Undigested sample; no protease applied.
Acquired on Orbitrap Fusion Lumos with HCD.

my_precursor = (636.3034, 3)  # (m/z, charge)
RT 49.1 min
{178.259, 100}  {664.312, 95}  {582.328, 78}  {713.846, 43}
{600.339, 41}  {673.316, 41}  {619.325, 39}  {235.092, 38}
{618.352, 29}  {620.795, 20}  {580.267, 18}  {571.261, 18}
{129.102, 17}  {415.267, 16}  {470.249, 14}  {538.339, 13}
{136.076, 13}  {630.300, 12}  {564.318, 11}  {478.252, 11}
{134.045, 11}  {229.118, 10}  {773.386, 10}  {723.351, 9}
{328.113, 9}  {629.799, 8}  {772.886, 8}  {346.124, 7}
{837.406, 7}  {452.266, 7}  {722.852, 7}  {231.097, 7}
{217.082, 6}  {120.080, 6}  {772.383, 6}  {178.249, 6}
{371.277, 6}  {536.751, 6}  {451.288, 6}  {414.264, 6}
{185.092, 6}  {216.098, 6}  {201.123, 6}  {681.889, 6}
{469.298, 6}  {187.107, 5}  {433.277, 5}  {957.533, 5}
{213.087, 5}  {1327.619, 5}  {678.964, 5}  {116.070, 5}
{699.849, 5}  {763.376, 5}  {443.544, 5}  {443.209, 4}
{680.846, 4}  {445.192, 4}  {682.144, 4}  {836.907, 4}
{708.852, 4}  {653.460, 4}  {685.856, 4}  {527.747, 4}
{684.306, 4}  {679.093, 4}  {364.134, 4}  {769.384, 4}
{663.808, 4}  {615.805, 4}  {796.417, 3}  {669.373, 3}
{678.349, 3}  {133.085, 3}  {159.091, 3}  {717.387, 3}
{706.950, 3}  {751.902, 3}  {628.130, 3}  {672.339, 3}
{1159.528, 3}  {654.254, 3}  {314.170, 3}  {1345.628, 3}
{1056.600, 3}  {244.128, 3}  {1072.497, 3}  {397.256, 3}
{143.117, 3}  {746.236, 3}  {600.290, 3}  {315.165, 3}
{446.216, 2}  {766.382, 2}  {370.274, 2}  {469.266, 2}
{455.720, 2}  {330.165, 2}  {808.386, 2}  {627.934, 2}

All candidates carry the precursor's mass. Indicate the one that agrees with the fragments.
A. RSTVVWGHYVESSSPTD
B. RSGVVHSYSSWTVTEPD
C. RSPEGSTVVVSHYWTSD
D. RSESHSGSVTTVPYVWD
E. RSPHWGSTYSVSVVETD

Pick E, RSPHWGSTYSVSVVETD. The b and y ions that match come to 3 for A, 2 for B, 1 for C, 2 for D and 15 for E.

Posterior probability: 0.99
Fragment assignments: 134.045 -> y1; 235.092 -> y2; 364.134 -> y3; 478.252 -> b4; 808.386 -> b7; 1072.497 -> b9; 536.751 -> b9++; 1159.528 -> b10; 580.267 -> b10++; 629.799 -> b11++; 1345.628 -> b12; 673.316 -> b12++; 722.852 -> b13++; 772.383 -> b14++; 836.907 -> b15++; 217.082 -> y2-H2O; 346.124 -> y3-H2O; 445.192 -> y4-H2O; 446.216 -> b8-H2O++; 527.747 -> b9-H2O++; 571.261 -> b10-H2O++; 620.795 -> b11-H2O++; 1327.619 -> b12-H2O; 664.312 -> b12-H2O++; 713.846 -> b13-H2O++; 763.376 -> b14-H2O++; 630.300 -> prec-H2O+++; 330.165 -> internal VET; 136.076 -> immonium Y; 159.091 -> immonium W; 723.351 -> b13++ M+1; 772.886 -> b14++ M+1; 773.386 -> b14++ M+2; 837.406 -> b15++ M+1